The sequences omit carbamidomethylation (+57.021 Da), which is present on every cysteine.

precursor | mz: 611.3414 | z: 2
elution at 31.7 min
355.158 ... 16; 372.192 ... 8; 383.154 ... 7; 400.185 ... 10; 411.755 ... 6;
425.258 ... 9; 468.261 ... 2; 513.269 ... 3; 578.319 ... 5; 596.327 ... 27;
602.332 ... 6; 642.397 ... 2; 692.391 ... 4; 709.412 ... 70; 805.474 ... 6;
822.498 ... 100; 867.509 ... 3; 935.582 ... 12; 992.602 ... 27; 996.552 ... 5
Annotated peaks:
- 468.261: y4
- 596.327: y5 +Q
- 709.412: y6 +L
- 513.269: b5
- 692.391: y6-NH3
- 602.332: precursor-H2O(2+)
Likeliest peptide: ALNDVLQVHGR
Confidence: high, 90%
Modified residues: none | Formula: C52H88N18O16 | Calculated monoisotopic mass: 1220.6626 Da | Error: +4.6 ppm | Matched intensity: 34% | Bonds covered: 3 of 10 | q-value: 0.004 | From protein: Uncharacterized protein (AXX17_At5g30670, A0A178UF91) | Location: 138-148 | Order taken from the database: A1-V5, V8-R11

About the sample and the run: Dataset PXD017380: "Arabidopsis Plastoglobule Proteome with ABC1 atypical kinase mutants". Sample origin: Arabidopsis thaliana. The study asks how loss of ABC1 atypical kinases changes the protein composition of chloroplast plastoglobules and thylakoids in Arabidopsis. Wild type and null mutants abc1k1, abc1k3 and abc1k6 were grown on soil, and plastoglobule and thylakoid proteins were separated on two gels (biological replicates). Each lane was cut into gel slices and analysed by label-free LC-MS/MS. Cleavage enzyme: trypsin. Spectra from Q Exactive.